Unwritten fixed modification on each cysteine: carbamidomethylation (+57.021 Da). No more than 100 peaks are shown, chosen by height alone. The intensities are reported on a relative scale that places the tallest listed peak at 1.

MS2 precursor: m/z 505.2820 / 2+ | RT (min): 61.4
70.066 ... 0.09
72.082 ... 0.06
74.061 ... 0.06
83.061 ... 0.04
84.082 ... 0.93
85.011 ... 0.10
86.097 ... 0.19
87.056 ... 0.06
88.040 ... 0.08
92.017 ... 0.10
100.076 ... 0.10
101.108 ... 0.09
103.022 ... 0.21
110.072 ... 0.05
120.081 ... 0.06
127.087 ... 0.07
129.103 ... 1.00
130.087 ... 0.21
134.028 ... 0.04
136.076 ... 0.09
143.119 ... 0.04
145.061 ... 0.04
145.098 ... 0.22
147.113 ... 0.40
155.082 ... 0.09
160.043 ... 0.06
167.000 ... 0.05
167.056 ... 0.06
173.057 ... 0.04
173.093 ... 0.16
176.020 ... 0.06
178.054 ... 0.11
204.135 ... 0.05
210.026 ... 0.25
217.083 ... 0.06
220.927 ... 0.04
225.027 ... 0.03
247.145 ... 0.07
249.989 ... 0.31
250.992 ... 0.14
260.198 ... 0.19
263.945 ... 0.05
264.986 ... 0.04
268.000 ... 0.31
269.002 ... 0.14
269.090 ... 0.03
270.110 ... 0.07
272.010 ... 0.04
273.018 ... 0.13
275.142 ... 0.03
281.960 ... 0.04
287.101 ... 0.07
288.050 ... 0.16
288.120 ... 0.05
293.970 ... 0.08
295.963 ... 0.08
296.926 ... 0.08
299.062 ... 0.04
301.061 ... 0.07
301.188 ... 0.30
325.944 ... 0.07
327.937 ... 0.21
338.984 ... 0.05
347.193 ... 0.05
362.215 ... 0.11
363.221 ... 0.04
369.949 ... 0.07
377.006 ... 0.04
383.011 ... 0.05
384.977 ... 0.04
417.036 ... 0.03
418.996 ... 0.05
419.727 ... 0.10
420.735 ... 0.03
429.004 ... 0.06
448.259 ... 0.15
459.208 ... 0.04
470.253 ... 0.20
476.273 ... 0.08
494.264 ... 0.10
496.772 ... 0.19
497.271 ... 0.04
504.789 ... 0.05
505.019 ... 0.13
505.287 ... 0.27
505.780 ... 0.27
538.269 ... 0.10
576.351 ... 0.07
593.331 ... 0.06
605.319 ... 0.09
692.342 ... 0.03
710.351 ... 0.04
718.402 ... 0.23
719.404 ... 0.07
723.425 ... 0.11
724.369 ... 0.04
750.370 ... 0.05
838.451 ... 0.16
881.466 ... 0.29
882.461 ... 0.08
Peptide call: KYLESELK
Match confidence: 99%
Chemical formula: C46H76N10O15 | Monoisotopic mass: 1008.5492 Da | Share of listed intensity explained: 37% | Bonds covered: 6 of 7 | Neutral mass: 1008.549 Da | Order not shown by the fragments: S5-E6
Fragment matches: y1 (147.11), y2 (260.20), y4 (476.27), y5 (605.32), y6 (718.40), y7 (881.47), b6 (750.37), y1-H2O (129.10), y1-NH3 (130.09), b2-NH3 (275.14), a1 (101.11), prec-NH3++ (496.77), prec++ (505.29), Imm-K-NH3 (84.08), Imm-L/I (86.10), Imm-Y (136.08), prec-NH3++ iso1 (497.27), y6 iso1 (719.40)
Probably co-isolated: ATDFKFPGK (2+), giving b2 (173.09), y2 (204.14), b3 (288.12), y3 (301.19), y4 (448.26), y5 (576.35), b6 (710.35), y6 (723.43), y7 (838.45)

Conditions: The sample was digested using trypsin. Spectra were acquired on Q Exactive.